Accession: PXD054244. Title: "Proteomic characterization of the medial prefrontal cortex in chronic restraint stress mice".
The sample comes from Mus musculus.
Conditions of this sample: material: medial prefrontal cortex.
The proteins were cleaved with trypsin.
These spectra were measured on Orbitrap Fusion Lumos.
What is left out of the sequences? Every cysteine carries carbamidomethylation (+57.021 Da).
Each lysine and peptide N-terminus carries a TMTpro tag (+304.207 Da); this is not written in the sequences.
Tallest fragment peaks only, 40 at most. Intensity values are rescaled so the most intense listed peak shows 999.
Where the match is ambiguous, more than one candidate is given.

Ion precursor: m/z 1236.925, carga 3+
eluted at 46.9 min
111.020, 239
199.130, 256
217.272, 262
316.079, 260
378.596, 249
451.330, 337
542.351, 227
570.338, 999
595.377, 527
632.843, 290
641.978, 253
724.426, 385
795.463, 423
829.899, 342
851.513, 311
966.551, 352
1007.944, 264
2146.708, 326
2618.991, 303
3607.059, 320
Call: QHPLADGSATMEDMNEYSNIEEFAEGSK
Assignment confidence: uncertain
Marked peaks: y(1) 451.330, y(3) 595.377, y(4) 724.426, y(5) 795.463, b(2) 570.338, b(5) 851.513, b(6) 966.551, b(10)-H2O^2 632.843, b(16)-NH3^2 1007.944, a(2) 542.351